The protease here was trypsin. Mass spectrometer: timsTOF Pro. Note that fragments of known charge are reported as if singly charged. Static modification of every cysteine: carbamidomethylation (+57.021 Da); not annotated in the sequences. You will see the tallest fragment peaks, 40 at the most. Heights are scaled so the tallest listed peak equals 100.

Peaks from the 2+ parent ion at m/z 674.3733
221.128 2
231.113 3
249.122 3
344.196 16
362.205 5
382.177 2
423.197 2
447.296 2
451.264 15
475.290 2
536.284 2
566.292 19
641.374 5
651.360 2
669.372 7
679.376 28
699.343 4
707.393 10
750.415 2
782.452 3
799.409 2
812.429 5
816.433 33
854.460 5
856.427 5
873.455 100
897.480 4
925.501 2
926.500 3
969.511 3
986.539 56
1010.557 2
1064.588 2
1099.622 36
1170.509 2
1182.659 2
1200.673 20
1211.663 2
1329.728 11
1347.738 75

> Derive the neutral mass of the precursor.
The m/z less the proton mass (1.00728), all multiplied by 2, is 1346.732 Da.

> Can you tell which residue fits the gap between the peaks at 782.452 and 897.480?
The difference is 115.028, which corresponds to aspartate (D), residue mass 115.027.

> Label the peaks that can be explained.
a2 (221.128); b2-H2O (231.113); b2 (249.122); b3-H2O (344.196); b3 (362.205); GHLD internal (423.197); a4 (447.296); y3 (451.264); b4 (475.290); y4 (566.292); a6 (641.374); b6-H2O (651.360); b6 (669.372); y5 (679.376); b7 (782.452); y6-NH3 (799.409); y6 (816.433); y7-NH3 (856.427); y7 (873.455); b8 (897.480); y8-NH3 (969.511); y8 (986.539); y9 (1099.622); y10-H2O (1182.659); y10 (1200.673); prec (1347.738)

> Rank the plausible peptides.
FTLLGHLDYIR
How sure: 0.99

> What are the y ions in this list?
y3, y4, y5, y6, y7, y8, y9 and y10.

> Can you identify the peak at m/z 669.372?
The peak at m/z 669.372 is the ion b6, which here means the first 6 residues (FTLLGH), charge 1+.

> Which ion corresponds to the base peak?
Peak at m/z 873.455, assigned y7: the last 7 residues (GHLDYIR), charge 1+.